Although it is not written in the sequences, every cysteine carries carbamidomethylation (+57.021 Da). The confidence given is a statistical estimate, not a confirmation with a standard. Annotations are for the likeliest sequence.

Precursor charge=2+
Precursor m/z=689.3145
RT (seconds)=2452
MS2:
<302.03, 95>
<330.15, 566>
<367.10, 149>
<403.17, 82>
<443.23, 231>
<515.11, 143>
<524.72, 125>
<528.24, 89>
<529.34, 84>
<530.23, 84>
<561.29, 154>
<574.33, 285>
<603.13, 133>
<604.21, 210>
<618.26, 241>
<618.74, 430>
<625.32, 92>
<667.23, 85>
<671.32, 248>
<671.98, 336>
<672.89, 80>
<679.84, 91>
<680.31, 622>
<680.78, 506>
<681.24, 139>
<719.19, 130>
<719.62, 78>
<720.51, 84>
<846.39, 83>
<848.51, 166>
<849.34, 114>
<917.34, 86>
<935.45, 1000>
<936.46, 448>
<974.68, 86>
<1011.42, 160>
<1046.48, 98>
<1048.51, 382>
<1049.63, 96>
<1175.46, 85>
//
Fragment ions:
y(3): 367.10
y(5): 561.29
y(6): 618.26
y(8): 848.51
y(9): 935.45
y(10): 1048.51
y(10)++: 524.72
y(11)++: 574.33
b(3): 330.15
b(4): 443.23
b(5): 530.23
b(10): 1011.42
a(3): 302.03
a(9): 846.39
parent-H2O++: 680.31
y(8) isotope: 849.34
y(9) isotope: 936.46
y(10) isotope: 1049.63
Likeliest peptide: DDVISETGGHYGK, 0.99
Modifications: none | Elemental formula: C58H88N16O23 | Calculated mass: 1376.6208 Da | Precursor mass error: -4.6 ppm | Share of listed intensity explained: 60% | Bond coverage: 7 of 12 | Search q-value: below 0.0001 | Source protein: Annexin (AB1Y20_019486, A0AB34JUP8) | Location: 107-119 | Precursor neutral mass: 1376.614 Da | Order taken from the database: E6-T7, G9-H10, Y11-K13

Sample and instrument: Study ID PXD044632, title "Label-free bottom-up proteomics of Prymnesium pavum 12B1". The sample comes from Prymnesium parvum. Sample conditions: strain: 12B1; material: lyophilized cell pellet; extract: tryptic peptides (urea/SDS lysate). Peptides were generated by digestion with trypsin. Note that the data were acquired on Orbitrap Fusion with CID fragmentation. MS2 resolution: low (0.5 m/z tolerance).